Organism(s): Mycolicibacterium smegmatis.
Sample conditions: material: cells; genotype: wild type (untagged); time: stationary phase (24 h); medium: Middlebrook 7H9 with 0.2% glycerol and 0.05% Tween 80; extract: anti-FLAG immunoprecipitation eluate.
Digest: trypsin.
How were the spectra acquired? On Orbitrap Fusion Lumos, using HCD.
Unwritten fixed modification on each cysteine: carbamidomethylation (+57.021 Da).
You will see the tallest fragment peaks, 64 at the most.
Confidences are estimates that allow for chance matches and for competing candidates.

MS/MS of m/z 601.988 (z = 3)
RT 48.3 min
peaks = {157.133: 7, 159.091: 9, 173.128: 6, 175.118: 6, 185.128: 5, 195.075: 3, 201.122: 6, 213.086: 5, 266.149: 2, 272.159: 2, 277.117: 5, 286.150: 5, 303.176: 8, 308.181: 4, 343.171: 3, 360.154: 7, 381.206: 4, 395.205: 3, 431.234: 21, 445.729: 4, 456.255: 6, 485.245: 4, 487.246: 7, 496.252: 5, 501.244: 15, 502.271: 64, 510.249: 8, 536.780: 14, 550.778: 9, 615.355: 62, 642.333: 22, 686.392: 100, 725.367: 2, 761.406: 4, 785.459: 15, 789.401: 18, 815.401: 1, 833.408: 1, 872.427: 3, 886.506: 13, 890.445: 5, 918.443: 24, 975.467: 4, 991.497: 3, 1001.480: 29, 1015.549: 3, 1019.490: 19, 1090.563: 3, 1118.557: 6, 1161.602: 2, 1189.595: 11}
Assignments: internal-AI-CO (157.133) | W immonium (159.091) | internal-TV-CO (173.128) | y1+ (175.118) | internal-AI (185.128) | internal-TV (201.122) | internal-TVA (272.159) | internal-FE (277.117) | y2-NH3+ (286.150) | y2+ (303.176) | y5++ (308.181) | b3+ (343.171) | b6++ (395.205) | y3+ (431.234) | b4+ (456.255) | y4-NH3+ (485.245) | b8-H2O++ (501.244) | y4+ (502.271) | b8++ (510.249) | b9-H2O++ (550.778) | y5+ (615.355) | b5+ (642.333) | y6+ (686.392) | a6+ (761.406) | y7+ (785.459) | b6+ (789.401) | y8+ (886.506) | a7+ (890.445) | b7+ (918.443) | a8+ (991.497) | b8-H2O+ (1001.480) | y9+ (1015.549) | b8+ (1019.490) | a9+ (1090.563) | b9+ (1118.557) | a10+ (1161.602) | b10+ (1189.595)
Proposed sequence: ARDIWFETVAIAQQR
Confidence: 99%
Share of listed intensity explained: 90%
Cleavages seen: 12 of 14
Order taken from the database: A1-D3